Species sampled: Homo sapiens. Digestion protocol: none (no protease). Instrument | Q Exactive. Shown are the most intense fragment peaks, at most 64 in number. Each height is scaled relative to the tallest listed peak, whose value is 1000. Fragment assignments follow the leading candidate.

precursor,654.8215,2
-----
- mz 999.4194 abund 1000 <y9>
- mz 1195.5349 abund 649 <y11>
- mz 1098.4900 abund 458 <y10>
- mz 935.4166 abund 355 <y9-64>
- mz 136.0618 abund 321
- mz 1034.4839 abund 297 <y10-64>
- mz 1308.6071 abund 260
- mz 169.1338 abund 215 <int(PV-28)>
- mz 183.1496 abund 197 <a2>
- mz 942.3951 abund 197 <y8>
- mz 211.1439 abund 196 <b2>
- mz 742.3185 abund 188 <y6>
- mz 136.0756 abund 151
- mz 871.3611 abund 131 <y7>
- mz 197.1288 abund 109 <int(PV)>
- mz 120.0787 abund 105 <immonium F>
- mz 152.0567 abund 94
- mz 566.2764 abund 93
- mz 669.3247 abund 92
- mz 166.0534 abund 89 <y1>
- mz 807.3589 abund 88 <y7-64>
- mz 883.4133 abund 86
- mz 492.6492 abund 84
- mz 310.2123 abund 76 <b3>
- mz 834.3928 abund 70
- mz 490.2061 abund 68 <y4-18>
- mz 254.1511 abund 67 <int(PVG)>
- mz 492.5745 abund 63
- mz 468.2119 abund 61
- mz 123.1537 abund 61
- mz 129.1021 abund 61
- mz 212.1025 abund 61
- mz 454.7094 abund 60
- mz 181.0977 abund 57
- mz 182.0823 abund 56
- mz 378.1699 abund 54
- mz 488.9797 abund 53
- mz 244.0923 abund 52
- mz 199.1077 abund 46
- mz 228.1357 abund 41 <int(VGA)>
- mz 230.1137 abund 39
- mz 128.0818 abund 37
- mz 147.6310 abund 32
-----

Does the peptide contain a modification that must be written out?
Yes. To report: oxidation on M12.

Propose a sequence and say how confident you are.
{"LPVGAESFRDAM(ox)": "high"}